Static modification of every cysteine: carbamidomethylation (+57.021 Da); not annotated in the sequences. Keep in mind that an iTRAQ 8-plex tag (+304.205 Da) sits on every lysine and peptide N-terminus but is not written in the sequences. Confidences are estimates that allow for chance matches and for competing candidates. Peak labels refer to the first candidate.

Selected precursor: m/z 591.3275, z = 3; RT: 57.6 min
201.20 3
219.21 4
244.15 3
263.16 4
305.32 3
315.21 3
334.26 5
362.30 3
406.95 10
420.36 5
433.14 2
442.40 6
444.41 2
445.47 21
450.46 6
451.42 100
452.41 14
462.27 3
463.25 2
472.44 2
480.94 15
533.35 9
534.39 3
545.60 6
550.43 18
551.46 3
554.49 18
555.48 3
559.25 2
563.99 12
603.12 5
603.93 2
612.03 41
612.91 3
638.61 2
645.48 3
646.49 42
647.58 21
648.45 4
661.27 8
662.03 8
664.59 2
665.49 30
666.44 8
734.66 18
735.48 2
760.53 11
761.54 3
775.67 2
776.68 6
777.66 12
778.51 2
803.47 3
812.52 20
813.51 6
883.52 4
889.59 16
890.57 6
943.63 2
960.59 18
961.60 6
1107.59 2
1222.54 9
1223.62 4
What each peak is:
  451.42 y1 +K
  550.43 y2 +V
  665.49 y3 +D
  812.52 y4 +M[Oxidation]
  406.95 y4++
  883.52 y5 +A
  442.40 y5++
  563.99 y7++ +NE
  420.36 b1 +D
  533.35 b2 +L
  646.49 b3 +I
  760.53 b4 +N
  889.59 b5 +E
  445.47 b5++
  960.59 b6 +A
  480.94 b6++
  1107.59 b7 +M[Oxidation]
  554.49 b7++
  1222.54 b8 +D
  612.03 b8++
  452.41 y1 13C
  534.39 b2 13C
  551.46 y2 13C
  647.58 b3 13C
  666.44 y3 13C
  761.54 b4 13C
  813.51 y4 13C
  890.57 b5 13C
  961.60 b6 13C
  1223.62 b8 13C
Proposed peptide: DLINEAM[Oxidation]DVK 0.99
PTMs: oxidation on M7
Theoretical neutral mass: 1770.9647 Da
Precursor error: -2.3 ppm
Share of listed intensity explained: 77%
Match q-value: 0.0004
From protein: non-specific serine/threonine protein kinase (Stk4, A0A8I5Y708)
Precursor neutral mass: 1770.961 Da

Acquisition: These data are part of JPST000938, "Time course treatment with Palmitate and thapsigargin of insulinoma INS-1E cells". The analysed material came from Rattus rattus. The sample: material: INS-1E insulinoma cells; strain: INS-1E. Peptides were produced with trypsin as the protease. The instrument in this experiment was LTQ Orbitrap Velos; ions were fragmented by CID. Fragment tolerance: 0.5 m/z.